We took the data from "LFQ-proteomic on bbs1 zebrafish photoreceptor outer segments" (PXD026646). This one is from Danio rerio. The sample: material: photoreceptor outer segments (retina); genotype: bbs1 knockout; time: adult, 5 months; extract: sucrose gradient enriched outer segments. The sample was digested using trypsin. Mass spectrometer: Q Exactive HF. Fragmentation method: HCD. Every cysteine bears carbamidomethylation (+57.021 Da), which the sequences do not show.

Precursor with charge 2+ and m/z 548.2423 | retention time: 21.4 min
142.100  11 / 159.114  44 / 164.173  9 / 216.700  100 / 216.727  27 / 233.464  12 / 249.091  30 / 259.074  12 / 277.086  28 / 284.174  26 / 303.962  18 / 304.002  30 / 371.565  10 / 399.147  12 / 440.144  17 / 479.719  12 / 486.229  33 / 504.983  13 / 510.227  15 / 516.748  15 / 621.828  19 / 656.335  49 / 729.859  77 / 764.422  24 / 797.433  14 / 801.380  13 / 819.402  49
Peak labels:
y2 +HK: 284.174
y4 +SD: 486.229
y6 +GI: 656.335
y7 +Y: 819.402
b2 +M(ox)E: 277.086
b3 +Y: 440.144
y7-H2O: 801.380
b2-H2O: 259.074
a2: 249.091
Assignment: M(ox)EYGISDHK
Posterior probability: 98%
Other contenders: -
Calculated mass: 1094.4703 Da
Intensity explained: 36%
Protein match: Inositol polyphosphate 5-phosphatase Ka isoform X1 (inpp5ka, A0A8M3AHJ9)
Position in protein: 394-402
Stretches of unproven order: M1-E2, G4-I5, S6-D7, H8-K9